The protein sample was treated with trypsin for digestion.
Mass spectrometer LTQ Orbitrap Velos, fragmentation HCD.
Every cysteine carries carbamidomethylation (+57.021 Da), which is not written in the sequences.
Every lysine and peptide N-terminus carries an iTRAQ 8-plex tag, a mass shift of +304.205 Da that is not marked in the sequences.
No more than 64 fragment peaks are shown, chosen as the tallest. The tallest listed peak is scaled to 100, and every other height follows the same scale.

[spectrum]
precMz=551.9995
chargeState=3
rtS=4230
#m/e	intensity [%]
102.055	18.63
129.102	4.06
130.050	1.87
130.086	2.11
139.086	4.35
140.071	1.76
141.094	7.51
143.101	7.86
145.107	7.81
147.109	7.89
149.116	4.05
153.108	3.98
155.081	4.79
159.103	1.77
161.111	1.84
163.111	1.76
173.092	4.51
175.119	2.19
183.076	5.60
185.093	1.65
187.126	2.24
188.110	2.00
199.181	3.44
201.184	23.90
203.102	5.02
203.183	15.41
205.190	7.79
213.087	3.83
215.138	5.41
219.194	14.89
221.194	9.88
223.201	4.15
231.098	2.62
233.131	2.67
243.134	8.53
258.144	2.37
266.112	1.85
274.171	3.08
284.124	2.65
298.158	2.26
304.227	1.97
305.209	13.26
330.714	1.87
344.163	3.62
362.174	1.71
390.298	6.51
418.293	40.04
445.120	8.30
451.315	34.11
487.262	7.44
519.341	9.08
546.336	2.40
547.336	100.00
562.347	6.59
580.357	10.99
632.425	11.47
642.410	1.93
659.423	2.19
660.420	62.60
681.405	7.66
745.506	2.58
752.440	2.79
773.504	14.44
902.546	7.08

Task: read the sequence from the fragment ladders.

Precursor at m/z 551.9995 and 3+, hence neutral mass 1652.977 Da.

y series from the C-terminal end, starting value H2O + H+ (19.018):
y1 451.315: +432.297 = K(+304.21)
y2 580.357: +129.042 = E
y3 681.405: +101.048 = T
y4 752.440: +71.035 = A
From the last y ion to the intact peptide (MH+): 901.54 = a gap that this step does not resolve

b ladder (N-terminus first), start = proton (1.007):
b1 418.293: +417.286 = L/I with the terminal +304.21
b2 547.336: +129.043 = E
b3 660.420: +113.084 = L/I
b4 773.504: +113.084 = L/I
b5 902.546: +129.042 = E

The peptide matched here is IELLEATEK; its mass is calculated as 1652.981 Da. The steps do not tell L from I, so the letters chosen there are not shown by the ladders.

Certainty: 99%
Peak labels: 451.315 is y1, 580.357 is y2, 681.405 is y3, 752.440 is y4, 418.293 is b1, 547.336 is b2, 660.420 is b3, 773.504 is b4, 902.546 is b5, 562.347 is y2-H2O, 642.410 is b3-H2O, 390.298 is a1, 519.341 is a2, 632.425 is a3, 745.506 is a4, 155.081 is internal AT-H2O, 173.092 is internal AT, 203.102 is internal TE-CO, 213.087 is internal TE-H2O, 215.138 is internal EL-CO, 231.098 is internal TE, 243.134 is internal EL, 102.055 is immonium E, 305.209 is cleaved tag